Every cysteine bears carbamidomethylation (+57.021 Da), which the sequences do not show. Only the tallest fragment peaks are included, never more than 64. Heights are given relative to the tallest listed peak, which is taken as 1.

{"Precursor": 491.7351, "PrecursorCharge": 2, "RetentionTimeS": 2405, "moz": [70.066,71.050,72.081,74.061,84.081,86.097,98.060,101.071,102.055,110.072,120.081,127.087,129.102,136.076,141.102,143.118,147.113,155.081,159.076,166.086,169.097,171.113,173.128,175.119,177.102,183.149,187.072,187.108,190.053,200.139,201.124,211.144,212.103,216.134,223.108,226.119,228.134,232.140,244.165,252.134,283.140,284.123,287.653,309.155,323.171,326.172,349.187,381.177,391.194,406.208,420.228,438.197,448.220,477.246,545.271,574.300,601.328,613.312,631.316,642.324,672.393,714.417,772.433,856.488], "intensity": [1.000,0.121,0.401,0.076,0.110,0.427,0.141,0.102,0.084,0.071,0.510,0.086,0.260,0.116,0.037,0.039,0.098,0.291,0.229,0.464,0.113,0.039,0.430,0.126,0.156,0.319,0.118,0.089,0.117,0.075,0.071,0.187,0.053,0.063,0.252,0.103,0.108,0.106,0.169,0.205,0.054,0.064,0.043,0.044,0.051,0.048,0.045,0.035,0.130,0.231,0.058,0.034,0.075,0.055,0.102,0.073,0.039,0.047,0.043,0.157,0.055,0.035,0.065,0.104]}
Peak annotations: y1 (166.09); y2 (223.11); y4 (391.19); y5 (448.22); y6 (545.27); y7 (642.32); b2 (187.07); b3 (284.12); b5 (438.20); a2 (159.08); int(GPA) (226.12); int(PGP) (252.13); int(GPAG) (283.14); int(GPPG) (309.16); int(PGPA) (323.17); int(PGPP) (349.19); int(EPGP) (381.18); int(PGPPG) (406.21); int(PPGPAG) (477.25); imm. P (70.07); imm. E (102.06); imm. F (120.08)
Leading candidate: GEPGPPGPAGF - confident
Modified residues: none; Molecular formula: C45H63N11O14; Calculated mass: 981.4556 Da; Explained intensity: 44%; Cleavages seen: 8 of 10; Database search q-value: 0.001; Observed mass: 981.456 Da; Termini: one end was not made by the enzyme; Order taken from the database: G1-E2, P8-A9

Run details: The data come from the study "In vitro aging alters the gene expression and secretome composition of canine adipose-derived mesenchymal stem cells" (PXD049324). Organism(s): Canis lupus familiaris. The sample: strain: adipose-derived mesenchymal stem cells; material: secretome (conditioned culture medium); health: healthy donor; medium: serum-free DMEM low glucose, 48 h; extract: TCA/deoxycholate protein precipitation, trypsin digest. Proteins were subjected to digestion with trypsin. The instrument in this experiment was Q Exactive Plus.